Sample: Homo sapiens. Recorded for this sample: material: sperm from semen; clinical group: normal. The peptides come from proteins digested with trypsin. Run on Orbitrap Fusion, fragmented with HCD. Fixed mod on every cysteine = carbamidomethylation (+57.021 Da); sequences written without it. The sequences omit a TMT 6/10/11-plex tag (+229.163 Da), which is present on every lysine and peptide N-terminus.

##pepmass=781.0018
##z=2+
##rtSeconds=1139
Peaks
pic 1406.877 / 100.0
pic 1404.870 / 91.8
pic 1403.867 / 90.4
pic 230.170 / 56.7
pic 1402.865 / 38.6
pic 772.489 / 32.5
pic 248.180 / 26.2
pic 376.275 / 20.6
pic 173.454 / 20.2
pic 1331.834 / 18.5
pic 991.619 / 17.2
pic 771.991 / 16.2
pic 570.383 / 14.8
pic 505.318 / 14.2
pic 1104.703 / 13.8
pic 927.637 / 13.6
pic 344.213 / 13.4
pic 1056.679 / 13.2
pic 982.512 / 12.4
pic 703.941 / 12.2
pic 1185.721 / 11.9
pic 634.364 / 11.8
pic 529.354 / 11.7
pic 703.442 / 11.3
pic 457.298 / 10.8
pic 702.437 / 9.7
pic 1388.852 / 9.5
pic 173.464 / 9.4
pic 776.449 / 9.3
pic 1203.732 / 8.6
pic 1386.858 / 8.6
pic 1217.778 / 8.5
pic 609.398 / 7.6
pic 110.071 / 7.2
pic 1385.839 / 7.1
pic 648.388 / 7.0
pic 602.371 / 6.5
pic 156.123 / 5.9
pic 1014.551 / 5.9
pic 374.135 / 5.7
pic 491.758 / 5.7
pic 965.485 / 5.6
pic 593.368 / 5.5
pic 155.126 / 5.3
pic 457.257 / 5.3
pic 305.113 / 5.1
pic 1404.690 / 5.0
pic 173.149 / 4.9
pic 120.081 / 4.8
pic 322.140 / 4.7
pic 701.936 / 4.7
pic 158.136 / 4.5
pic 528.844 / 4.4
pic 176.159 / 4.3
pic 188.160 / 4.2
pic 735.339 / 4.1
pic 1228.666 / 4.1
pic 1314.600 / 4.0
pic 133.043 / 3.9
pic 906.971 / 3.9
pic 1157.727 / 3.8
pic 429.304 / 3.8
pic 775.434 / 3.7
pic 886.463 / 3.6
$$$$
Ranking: {"NLLKEEK": 0.99}
PTMs: only the fixed ones
Mass error: +2.3 ppm
Matched intensity: 32%
Bond coverage: 6 of 6
Neutral mass: 1559.989 Da
Order taken from the database: none
What each peak is:
230.170  intact tag
344.213  b1
376.275  y1
429.304  a2
457.298  b2
505.318  y2
528.844  b5²⁺
570.383  b3
593.368  b6²⁺
609.398  y6²⁺
634.364  y3
771.991  p-H2O²⁺
772.489  p-NH3²⁺
927.637  b4
991.619  y4
1056.679  b5
1104.703  y5
1157.727  a6
1185.721  b6
1217.778  y6